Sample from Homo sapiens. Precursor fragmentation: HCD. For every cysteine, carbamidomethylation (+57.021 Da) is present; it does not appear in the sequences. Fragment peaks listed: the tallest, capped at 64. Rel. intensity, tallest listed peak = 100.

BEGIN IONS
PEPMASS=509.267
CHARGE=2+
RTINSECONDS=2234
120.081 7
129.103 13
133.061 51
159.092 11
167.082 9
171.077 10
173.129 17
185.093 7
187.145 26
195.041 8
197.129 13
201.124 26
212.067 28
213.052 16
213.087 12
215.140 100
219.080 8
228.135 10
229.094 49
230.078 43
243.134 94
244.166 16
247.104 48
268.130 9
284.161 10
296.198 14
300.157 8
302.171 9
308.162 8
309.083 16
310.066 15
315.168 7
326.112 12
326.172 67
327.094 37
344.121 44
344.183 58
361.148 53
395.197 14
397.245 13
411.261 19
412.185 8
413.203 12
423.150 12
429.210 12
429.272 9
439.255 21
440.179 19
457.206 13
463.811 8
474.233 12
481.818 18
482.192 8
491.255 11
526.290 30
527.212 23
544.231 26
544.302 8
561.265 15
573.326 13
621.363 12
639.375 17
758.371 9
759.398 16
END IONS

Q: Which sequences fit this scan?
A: LETLSLNNN
Assignment confidence: 0.99
Also possible: nothing close

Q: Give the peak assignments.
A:
133.061	y1
173.129	internal-LS-CO
201.124	internal-LS
215.140	a2
228.135	internal-LN
229.094	y2-H2O
230.078	y2-NH3
243.134	b2
247.104	y2
284.161	internal-TLS-H2O
302.171	internal-TLS
315.168	internal-SLN
326.172	b3-H2O
344.121	y3-NH3
344.183	b3
361.148	y3
429.210	internal-SLNN
439.255	b4-H2O
457.206	y4-NH3
474.233	y4
526.290	b5-H2O
544.302	b5
561.265	y5
639.375	b6-H2O
758.371	y7-NH3

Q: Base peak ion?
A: The peak at m/z 215.140 is the ion a2, which here means the first 2 residues (LE), charge 1+, minus CO.

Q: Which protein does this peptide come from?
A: Leucine-rich repeat-containing protein 57 (LRRC57, Q8N9N7), residues 87 to 95.

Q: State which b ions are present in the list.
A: b2, b3 and b5.